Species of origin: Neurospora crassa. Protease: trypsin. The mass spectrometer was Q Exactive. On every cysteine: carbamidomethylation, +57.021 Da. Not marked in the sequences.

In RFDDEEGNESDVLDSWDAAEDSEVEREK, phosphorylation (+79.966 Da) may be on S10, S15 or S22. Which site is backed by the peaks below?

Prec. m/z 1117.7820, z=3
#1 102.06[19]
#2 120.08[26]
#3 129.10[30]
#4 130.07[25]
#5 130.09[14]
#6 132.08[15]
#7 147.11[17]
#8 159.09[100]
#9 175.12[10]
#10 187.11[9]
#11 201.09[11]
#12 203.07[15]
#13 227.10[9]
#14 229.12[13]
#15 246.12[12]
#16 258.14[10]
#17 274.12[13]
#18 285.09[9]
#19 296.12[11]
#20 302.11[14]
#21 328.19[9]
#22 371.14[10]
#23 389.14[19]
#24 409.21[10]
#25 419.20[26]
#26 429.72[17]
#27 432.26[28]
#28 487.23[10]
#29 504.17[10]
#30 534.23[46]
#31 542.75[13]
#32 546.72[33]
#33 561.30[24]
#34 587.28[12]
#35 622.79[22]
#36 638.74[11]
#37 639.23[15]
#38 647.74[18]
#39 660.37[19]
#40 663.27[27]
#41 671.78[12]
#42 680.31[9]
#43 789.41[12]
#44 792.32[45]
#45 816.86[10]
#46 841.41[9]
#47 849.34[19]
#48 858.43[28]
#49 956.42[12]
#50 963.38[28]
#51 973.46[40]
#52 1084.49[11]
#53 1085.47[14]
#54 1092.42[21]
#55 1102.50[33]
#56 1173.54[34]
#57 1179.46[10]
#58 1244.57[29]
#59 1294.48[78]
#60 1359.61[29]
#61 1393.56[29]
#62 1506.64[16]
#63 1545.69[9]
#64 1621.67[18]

On the basis of y(11)++ at 671.78 and y(7) at 956.42, the site that fits is S22, not S15. Evidence: b(11)++ at 647.74, b(11) at 1294.48 and b(12) at 1393.56. Fits S22. Does not fit S10. RFDDEEGNESDVLDSWDAAEDS(ph)EVEREK, modified at S22.

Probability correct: 99%
Fragment ions: 102.06 -> immonium E, 120.08 -> immonium F, 129.10 -> y(1)-H2O, 130.09 -> y(1)-NH3, 147.11 -> y(1), 159.09 -> immonium W, 201.09 -> internal AE, 203.07 -> internal SD, 229.12 -> internal LD, 246.12 -> internal SW-CO, 258.14 -> y(2)-H2O, 274.12 -> internal SW, 328.19 -> internal DVL, 371.14 -> internal DSW-H2O, 389.14 -> internal DSW, 419.20 -> b(3), 429.72 -> y(7)-H3PO4++, 432.26 -> y(3), 487.23 -> y(8)-H3PO4++, 504.17 -> internal DSWD, 534.23 -> b(4), 546.72 -> b(9)++, 561.30 -> y(4), 587.28 -> y(10)-H3PO4++, 622.79 -> y(11)-H3PO4++, 638.74 -> b(11)-H2O++, 639.23 -> b(11)-NH3++, 647.74 -> b(11)++, 660.37 -> y(5), 663.27 -> b(5), 671.78 -> y(11)++, 680.31 -> y(12)-H3PO4++, 789.41 -> y(6), 792.32 -> b(6), 816.86 -> y(14)-H3PO4++, 849.34 -> b(7), 858.43 -> y(7)-H3PO4, 956.42 -> y(7), 963.38 -> b(8), 973.46 -> y(8)-H3PO4, 1092.42 -> b(9), 1102.50 -> y(9)-H3PO4, 1173.54 -> y(10)-H3PO4, 1179.46 -> b(10), 1244.57 -> y(11)-H3PO4, 1294.48 -> b(11), 1359.61 -> y(12)-H3PO4, 1393.56 -> b(12), 1506.64 -> b(13), 1545.69 -> y(13)-H3PO4, 1621.67 -> b(14)